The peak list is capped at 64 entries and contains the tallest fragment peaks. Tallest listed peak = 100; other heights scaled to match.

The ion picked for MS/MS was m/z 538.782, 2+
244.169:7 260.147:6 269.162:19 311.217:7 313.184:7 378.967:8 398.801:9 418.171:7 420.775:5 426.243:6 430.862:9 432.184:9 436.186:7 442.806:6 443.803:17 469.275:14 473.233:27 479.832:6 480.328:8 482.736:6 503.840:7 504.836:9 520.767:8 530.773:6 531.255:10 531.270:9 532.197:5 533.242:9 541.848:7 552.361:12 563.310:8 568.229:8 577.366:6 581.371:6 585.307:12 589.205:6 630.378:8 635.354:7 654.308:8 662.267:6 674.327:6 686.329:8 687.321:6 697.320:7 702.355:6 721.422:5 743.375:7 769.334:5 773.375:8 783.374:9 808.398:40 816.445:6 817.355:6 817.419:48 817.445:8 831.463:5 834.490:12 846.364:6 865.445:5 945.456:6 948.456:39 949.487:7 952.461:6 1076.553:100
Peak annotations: 269.162: y2 | 469.275: y4 | 473.233: b8^2 | 743.375: y6-NH3 | 808.398: b7 | 817.419: y7 | 945.456: b8 | 948.456: y8 | 1076.553: precursor
Ranked matches:
1. KMGQYSLHL - 99%
Calculated monoisotopic mass: 1075.5485 Da
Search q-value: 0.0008

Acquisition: The specimen is from Caulobacter vibrioides NA1000. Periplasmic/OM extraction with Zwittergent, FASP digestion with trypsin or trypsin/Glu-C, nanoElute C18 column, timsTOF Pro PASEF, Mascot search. Sample details: strain: NA1000; medium: PYE. The digest was prepared with trypsin. Instrument for these spectra: timsTOF Pro.